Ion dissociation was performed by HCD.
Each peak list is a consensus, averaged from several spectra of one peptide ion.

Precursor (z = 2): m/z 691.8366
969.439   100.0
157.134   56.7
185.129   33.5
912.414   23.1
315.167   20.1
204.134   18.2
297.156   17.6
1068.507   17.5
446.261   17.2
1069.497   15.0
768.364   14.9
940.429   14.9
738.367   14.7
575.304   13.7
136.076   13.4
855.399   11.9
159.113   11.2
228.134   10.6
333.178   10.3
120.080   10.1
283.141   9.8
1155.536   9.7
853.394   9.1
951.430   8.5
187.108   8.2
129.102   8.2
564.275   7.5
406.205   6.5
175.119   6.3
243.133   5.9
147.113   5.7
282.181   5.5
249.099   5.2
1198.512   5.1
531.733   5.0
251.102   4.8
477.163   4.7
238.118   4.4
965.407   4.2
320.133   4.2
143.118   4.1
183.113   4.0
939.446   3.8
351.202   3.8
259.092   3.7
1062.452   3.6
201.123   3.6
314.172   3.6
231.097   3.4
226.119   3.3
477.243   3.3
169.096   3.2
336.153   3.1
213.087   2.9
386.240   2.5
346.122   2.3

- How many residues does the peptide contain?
  It has 16 residues.

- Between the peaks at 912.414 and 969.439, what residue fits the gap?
  They sit 57.025 apart, and that matches glycine (G) (residue mass 57.021).

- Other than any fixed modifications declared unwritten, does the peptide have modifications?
  No, none to report.

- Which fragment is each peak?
  175.119  y1 +R
406.205  y4 +SSG
477.243  y5 +A
564.275  y6 +S
768.364  y8 +GF
855.399  y9 +S
912.414  y10 +G
969.439  y11 +G
1068.507  y12 +V
1155.536  y13 +S
228.134  b3 +GGL
315.167  b4 +S
951.430  y11-H2O
297.156  b4-H2O
159.113  internal SV-CO
169.096  internal SV-H2O
183.113  internal LS-H2O
187.108  internal SV
201.123  internal LS
120.080  immonium F
1069.497  y12 isotope

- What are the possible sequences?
  * GGLSVGGSGFSASSGR (0.99)

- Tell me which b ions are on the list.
  b3 and b4.